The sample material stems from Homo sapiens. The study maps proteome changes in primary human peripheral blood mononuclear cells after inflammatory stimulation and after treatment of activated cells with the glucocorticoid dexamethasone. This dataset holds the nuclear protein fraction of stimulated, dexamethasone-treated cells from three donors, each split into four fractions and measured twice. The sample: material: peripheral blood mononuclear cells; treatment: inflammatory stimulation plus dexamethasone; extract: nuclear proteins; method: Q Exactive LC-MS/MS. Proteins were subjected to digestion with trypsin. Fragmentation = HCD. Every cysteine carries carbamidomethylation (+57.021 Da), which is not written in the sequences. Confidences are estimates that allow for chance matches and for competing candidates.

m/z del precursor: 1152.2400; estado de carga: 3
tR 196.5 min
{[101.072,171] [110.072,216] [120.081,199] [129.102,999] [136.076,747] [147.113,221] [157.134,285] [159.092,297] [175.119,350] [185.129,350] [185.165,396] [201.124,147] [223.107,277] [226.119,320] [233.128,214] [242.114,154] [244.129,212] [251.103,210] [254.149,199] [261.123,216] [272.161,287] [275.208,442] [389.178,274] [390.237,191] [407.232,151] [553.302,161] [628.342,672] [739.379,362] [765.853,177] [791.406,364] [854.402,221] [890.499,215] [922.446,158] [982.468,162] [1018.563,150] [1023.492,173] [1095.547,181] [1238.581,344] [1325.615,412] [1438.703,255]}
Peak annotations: Imm-Q 101.072; y1-H2O 129.102; Imm-Y 136.076; y1 147.113; a2 157.134; Imm-W 159.092; b2 185.129; b3-H2O 254.149; b3 272.161; y2 275.208; y3 390.237; y4 553.302; y5 739.379; y6 854.402; b8 890.499; y7 982.468; b9 1018.563; y8 1095.547
Possible sequences:
* LASYLDKVQALEEANN[Deamidated]DLENKIQDWYDKK (0.30)
* LASYLDKVQALEEAN[Deamidated]NDLENKIQDWYDKK (0.25)
* LASYLDKVQALEEANNDLEN[Deamidated]KIQDWYDKK (0.25)
Protein: Keratin, type I cytoskeletal 9 (KRT9, P35527)
Location: 164-192
Organism: Homo sapiens